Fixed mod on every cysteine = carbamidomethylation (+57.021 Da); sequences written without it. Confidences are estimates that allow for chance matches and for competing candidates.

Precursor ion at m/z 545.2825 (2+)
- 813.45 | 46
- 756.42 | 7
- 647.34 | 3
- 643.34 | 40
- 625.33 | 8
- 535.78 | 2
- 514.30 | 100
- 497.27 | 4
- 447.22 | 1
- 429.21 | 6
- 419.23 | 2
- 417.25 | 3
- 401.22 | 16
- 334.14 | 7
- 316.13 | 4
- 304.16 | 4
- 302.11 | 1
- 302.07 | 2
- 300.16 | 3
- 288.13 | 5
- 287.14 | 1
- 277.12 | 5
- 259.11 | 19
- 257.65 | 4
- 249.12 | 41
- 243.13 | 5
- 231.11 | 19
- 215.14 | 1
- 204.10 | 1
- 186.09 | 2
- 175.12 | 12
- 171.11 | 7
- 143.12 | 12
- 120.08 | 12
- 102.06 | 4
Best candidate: EFGLEPLER
Assignment confidence: firm
Explained intensity: 87%
Backbone bonds with an ion: 7 of 8
Measured neutral mass: 1088.550 Da
Order not shown by the fragments: E1-F2
Fragment matches: y(1)+ 175.12; y(2)+ 304.16; y(3)+ 417.25; y(4)+ 514.30; y(4)++ 257.65; y(5)+ 643.34; y(6)+ 756.42; y(7)+ 813.45; b(2)+ 277.12; b(3)+ 334.14; b(4)+ 447.22; y(2)-NH3+ 287.14; y(4)-NH3+ 497.27; y(5)-H2O+ 625.33; b(2)-H2O+ 259.11; b(3)-H2O+ 316.13; b(4)-H2O+ 429.21; a(1)+ 102.06; a(2)+ 249.12; a(4)+ 419.23; GL-CO internal 143.12; GL internal 171.11; LE-CO internal 215.14; LE internal 243.13; GLE internal 300.16; imm. F 120.08

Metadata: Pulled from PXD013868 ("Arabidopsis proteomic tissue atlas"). organism=Arabidopsis thaliana. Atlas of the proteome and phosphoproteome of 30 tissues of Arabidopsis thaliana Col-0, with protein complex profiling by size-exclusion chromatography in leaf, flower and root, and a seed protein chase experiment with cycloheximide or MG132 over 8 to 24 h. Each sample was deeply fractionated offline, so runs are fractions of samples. Sample details: strain: Columbia-0; genotype: wild type. Digestion was done with trypsin. The fragmentation method was HCD, and the measurements were made on Q Exactive HF.